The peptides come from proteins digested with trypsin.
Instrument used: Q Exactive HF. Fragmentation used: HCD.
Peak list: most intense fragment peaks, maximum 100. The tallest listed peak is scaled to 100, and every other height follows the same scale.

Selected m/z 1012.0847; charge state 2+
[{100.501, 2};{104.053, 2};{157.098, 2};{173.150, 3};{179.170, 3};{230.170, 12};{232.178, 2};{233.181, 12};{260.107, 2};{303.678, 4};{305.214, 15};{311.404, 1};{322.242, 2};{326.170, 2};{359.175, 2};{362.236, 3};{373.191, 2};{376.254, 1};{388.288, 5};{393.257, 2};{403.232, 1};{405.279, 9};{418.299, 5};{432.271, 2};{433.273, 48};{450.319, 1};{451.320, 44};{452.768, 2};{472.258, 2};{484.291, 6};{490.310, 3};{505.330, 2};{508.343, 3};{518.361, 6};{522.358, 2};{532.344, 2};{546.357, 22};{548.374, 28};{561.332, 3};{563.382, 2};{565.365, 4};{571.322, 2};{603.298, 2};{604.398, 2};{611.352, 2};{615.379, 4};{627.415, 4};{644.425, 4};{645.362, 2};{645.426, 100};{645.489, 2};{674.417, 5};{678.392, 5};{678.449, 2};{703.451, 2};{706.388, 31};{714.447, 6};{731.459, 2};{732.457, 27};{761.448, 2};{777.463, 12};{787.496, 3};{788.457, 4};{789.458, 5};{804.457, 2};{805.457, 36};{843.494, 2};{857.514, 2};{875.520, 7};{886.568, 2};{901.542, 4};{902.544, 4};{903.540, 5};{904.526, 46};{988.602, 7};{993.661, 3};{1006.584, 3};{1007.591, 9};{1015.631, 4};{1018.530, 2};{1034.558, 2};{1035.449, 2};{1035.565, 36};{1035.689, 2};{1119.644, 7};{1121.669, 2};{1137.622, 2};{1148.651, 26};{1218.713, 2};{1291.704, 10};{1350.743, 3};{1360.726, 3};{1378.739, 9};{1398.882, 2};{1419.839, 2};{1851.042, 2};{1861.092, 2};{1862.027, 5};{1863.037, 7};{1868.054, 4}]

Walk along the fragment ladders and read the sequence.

Precursor m/z 1012.0847 at 2+ works out to 2022.155 Da neutral mass.

Reading from the C-terminal end, the y series starts at water plus a proton (19.018):
y1 451.320: +432.302 = K(+304.21)
y2 548.374: +97.054 = P
y3 645.426: +97.052 = P
y4 732.457: +87.031 = S
y5 875.520: +143.063 = E(+14.02)
y6 988.602: +113.082 = L/I
y7 1119.644: +131.042 = M
y8 1218.713: +99.069 = V
Last y ion to whole peptide (MH+): 804.45 = an open gap

Beginning at a proton (1.007), read the b ions from the N-terminus:
b1 433.273: +432.266 = Q with the terminal +304.21
b2 546.357: +113.084 = L/I
b3 706.388: +160.031 = C(+57.02)
b4 805.457: +99.069 = V
b5 904.526: +99.069 = V
b6 1035.565: +131.039 = M
b7 1148.651: +113.086 = L/I
b8 1291.704: +143.053 = E(+14.02)
b9 1378.739: +87.035 = S
Remaining mass between the last b ion and MH+ - H2O: 626.41 = an open gap

Match: [+304.2071]-QIC[+57.0215]VVMLE[+14.0157]SPPK[+304.2071], calculated mass 2022.150 Da. These steps cannot tell L from I.

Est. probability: 0.90
Assignments:
Imm-M 104.053
internal C[+57.0215]V 260.107
tag ion 305.214
internal C[+57.0215]VV 359.175
internal IC[+57.0215]V 373.191
a1 405.279
b1 433.273
y1 451.320
internal IC[+57.0215]VV 472.258
a2 518.361
b2 546.357
y2 548.374
y3-H2O 627.415
y3 645.426
a3 678.392
b3 706.388
y4-H2O 714.447
y4 732.457
a4 777.463
b4 805.457
y5-H2O 857.514
y5 875.520
b5 904.526
y6 988.602
b6-NH3 1018.530
b6 1035.565
y7 1119.644
b7 1148.651
y8 1218.713
b8 1291.704
a9 1350.743
b9-H2O 1360.726
b9 1378.739